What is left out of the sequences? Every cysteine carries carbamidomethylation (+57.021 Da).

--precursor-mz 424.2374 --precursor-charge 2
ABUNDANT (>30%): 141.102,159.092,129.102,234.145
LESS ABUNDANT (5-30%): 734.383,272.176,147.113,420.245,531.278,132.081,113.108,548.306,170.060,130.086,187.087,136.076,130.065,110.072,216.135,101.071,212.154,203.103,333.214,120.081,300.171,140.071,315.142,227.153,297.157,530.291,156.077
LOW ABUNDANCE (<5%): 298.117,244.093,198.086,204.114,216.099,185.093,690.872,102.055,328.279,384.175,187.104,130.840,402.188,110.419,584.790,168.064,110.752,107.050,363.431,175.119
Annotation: imm Q at 101.071 | y1-H2O at 129.102 | y1-NH3 at 130.086 | y1 at 147.113 | imm W at 159.092 | int QS-H2O at 198.086 | int QS at 216.099 | y2-H2O at 216.135 | y2 at 234.145 | a2 at 272.176 | b2 at 300.171 | y3 at 333.214 | y4 at 420.245 | y5-H2O at 530.291 | y5-NH3 at 531.278 | y5 at 548.306 | y6 at 734.383
Best candidate: IWQSVSK
Estimated probability: 99%
Modifications: none | Formula: C39H62N10O11 | Calculated monoisotopic mass: 846.4600 Da | Precursor error: +0.3 ppm | Intensity explained: 49% | Cleavages seen: 6 of 6 | Organism: Cupriavidus necator | Stretches of unproven order: none

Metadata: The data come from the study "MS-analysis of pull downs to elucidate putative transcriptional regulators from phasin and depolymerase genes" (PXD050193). Sample from Cupriavidus necator H16. Sample conditions: strain: Re2058/pCB113 (derived from H16); material: promoter pull-down eluate from crude protein extract; medium: mineral salts medium with canola oil and urea; treatment: promoter DNA pull-down. Proteolytic enzyme: trypsin. What were the spectra measured on? Q Exactive HF. Fragments with a clear isotope pattern were recalculated as singly charged ions.